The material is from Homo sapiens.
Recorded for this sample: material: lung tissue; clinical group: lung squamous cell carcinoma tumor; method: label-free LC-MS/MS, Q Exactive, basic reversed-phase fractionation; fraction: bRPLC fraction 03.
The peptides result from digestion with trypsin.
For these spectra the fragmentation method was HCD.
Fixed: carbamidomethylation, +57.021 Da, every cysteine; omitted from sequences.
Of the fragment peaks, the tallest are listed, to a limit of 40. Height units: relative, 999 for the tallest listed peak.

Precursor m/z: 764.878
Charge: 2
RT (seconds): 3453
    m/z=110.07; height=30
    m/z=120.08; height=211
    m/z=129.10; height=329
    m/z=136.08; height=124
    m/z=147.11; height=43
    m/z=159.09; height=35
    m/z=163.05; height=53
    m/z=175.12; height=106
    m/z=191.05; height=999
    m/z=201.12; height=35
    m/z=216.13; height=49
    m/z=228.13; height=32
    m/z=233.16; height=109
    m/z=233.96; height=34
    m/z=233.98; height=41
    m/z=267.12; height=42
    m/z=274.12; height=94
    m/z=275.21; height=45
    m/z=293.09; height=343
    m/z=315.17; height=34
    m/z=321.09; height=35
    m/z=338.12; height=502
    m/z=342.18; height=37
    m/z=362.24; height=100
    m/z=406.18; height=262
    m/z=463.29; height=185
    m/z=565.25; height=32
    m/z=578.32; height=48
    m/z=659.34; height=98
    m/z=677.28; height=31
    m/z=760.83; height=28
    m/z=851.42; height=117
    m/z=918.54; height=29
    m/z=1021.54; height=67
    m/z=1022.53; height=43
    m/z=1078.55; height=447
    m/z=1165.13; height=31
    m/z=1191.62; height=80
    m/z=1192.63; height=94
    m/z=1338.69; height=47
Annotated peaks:
mz,ion
147.11,y1
275.21,y2
362.24,y3
463.29,y4
578.32,y5
851.42,y7
1021.54,y9
1078.55,y10
1191.62,y11
1338.69,y12
191.05,b1
338.12,b2
565.25,b5
129.10,y1-H2O
274.12,b2-CH4SO
163.05,a1
201.12,int(LS)
216.13,int(SK)
228.13,int(IGG)
315.17,int(GGLS)
120.08,imm. F
159.09,imm. W
1192.63,y11 isotope
Ranking:
* (+43.01)-M(+15.99)FIGGLSWDTSKK (99%)
Modifications: carbamylation on the N-terminus and oxidation on M1
Share of listed intensity explained: 72%
Bonds covered: 11 of 12
Protein match: Heterogeneous nuclear ribonucleoprotein D-like (HNRNPDL, O14979)
Protein's organism: Homo sapiens